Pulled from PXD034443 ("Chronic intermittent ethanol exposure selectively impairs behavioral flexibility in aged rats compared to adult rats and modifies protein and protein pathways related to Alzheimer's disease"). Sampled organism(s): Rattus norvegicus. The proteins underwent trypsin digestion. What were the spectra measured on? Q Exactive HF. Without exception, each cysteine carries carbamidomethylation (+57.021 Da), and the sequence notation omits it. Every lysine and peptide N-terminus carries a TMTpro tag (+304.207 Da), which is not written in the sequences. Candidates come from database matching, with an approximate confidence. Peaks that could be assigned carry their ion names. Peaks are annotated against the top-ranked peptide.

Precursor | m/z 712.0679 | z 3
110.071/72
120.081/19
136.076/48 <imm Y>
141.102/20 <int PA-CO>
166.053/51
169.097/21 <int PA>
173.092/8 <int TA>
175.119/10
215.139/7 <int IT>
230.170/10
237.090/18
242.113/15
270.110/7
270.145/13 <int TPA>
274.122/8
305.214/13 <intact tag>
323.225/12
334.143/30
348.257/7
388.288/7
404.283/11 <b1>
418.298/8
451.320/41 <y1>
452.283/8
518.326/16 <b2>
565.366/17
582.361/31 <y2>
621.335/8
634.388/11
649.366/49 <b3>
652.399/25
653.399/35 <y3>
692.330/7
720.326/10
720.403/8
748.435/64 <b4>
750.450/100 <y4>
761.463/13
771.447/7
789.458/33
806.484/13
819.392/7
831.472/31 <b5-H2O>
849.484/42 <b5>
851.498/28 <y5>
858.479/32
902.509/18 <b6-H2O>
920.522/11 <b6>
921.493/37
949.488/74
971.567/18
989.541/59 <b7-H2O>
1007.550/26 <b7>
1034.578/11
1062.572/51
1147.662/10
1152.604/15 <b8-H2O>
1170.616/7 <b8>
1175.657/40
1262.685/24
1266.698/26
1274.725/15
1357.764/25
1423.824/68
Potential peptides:
1. VNMVTASYITPAMK | 99%
Monoisotopic mass: 2133.1823 Da
Order taken from the database: none